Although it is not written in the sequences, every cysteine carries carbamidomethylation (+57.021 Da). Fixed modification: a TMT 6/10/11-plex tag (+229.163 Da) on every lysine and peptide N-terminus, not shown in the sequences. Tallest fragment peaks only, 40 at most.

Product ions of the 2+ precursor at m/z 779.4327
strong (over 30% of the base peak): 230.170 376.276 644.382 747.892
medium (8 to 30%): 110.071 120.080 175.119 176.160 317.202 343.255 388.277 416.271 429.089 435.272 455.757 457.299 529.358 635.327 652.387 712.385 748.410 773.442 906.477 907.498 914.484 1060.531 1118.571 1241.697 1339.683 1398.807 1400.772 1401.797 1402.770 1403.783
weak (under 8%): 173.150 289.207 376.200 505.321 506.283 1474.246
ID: SVLDFDFEK (almost certain, 99%)
Calculated mass: 1556.8492 Da | Organism: Rattus norvegicus | Order not fixed by the main ion series: F5-D6
Matched peaks: [(376.28, "y1"), (505.32, "y2"), (652.39, "y3"), (914.48, "y5"), (317.20, "b1"), (416.27, "b2"), (529.36, "b3"), (644.38, "b4"), (906.48, "b6"), (773.44, "b5-H2O"), (289.21, "a1"), (388.28, "a2"), (120.08, "F immonium"), (230.17, "cleaved tag")]

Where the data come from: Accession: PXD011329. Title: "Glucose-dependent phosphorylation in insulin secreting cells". The sample is from Rattus norvegicus. Sample details: strain: INS-1E; material: cell lysate; medium: Krebs-Ringer bicarbonate HEPES buffer; multiplexed conditions: high glucose 16.7 mM and low glucose 2.5 mM at 5, 30 and 60 min. The protein sample was treated with trypsin for digestion. Data acquired on LTQ Orbitrap Elite.